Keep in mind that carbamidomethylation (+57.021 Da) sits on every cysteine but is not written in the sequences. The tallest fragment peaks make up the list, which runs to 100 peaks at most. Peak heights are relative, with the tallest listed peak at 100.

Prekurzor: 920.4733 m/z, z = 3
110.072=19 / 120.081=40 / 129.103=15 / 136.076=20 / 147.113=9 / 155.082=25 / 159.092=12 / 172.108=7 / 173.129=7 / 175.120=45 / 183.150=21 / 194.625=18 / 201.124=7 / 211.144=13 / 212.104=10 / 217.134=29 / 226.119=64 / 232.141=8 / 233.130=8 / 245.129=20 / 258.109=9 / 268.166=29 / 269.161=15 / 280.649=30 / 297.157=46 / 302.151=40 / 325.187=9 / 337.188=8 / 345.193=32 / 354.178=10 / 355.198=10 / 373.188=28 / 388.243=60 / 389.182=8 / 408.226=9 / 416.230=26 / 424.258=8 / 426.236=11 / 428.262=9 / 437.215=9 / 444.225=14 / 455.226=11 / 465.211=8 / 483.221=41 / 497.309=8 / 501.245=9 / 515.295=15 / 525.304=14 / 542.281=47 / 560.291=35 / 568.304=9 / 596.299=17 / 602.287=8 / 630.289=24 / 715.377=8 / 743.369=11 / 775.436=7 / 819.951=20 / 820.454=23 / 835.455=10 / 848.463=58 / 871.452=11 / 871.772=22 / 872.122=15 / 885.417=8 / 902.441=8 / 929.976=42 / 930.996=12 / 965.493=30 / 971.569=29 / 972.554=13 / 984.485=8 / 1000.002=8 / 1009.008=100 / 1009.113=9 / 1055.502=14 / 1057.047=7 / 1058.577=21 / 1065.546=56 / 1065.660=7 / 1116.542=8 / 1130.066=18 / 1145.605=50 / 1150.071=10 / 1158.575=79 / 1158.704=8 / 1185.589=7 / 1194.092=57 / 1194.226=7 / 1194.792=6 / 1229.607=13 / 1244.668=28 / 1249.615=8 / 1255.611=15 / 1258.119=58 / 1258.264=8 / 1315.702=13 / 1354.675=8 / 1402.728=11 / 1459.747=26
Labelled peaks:
- y1, 175.120
- y3, 388.243
- y3²⁺, 194.625
- y5, 560.291
- y5²⁺, 280.649
- y8, 902.441
- y16²⁺, 819.951
- y17²⁺, 848.463
- y27³⁺, 871.452
- b2, 245.129
- b3, 302.151
- b4, 373.188
- b5, 444.225
- b6, 501.245
- b7, 630.289
- b8, 743.369
- y5-H2O, 542.281
- y8-NH3, 885.417
- y9-NH3, 984.485
- y21-NH3²⁺, 1057.047
- a2, 217.134
- a4, 345.193
- a5, 416.230
- a8, 715.377
- int. GPG, 212.104
- int. PGA, 226.119
- int. AGE, 258.109
- int. PGL, 268.166
- int. PGAA, 297.157
- int. GPGL, 325.187
- int. PGAAG, 354.178
- int. AYGP, 389.182
- int. PGAAGE, 483.221
- Imm-F, 120.081
- Imm-Y, 136.076
- y16²⁺ iso1, 820.454
Proposed peptides:
1) FPGAAGEISAYGPGLVSIAVVQDGDGRR: high
Modifications: none; Precursor mass error: -2.1 ppm; Explained intensity: 44%; Source protein: Band 4.1-like protein 2 (EPB41L2, O43491); Precursor neutral mass: 2758.398 Da; Order not fixed by the main ion series: S9-Y11, P13-V20, V21-D23, G24-D25, G26-R27

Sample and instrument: The biological source of the sample is Homo sapiens. Recorded for this sample: clinical group: histologically normal; time: adult; material: retina; extract: SDS-PAGE gel protein fractionation; method: gel fractionation, LTQ Orbitrap Elite; fraction: 05. The spectra were recorded with HCD fragmentation.